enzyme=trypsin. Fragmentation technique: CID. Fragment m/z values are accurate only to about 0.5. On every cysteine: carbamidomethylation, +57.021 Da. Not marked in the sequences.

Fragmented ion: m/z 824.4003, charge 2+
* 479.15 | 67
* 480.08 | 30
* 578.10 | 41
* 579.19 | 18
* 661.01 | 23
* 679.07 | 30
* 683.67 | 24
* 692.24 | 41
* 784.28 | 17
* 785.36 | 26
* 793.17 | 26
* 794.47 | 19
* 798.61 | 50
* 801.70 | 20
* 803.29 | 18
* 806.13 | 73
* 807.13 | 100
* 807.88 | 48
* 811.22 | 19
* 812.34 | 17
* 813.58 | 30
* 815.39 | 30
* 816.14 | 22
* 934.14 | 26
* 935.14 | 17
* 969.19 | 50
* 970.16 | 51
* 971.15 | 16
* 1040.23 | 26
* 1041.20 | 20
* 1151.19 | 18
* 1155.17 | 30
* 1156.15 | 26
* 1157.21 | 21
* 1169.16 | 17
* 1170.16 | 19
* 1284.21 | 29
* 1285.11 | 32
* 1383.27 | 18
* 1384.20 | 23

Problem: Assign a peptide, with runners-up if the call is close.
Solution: YTVEDAYDIVNFAK (99%)

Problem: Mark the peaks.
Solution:
806.13: y7
479.15: y4
969.19: y8
692.24: y12(2+)
578.10: y5
679.07: b6
1155.17: y10
815.39: precursor-18(2+)
1284.21: y11
1156.15: y10+i
1040.23: y9
661.01: b6-18
1041.20: y9+i
579.19: y5+i
1383.27: y12
1151.19: b10-18
1169.16: b10

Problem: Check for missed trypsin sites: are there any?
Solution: The peptide contains none.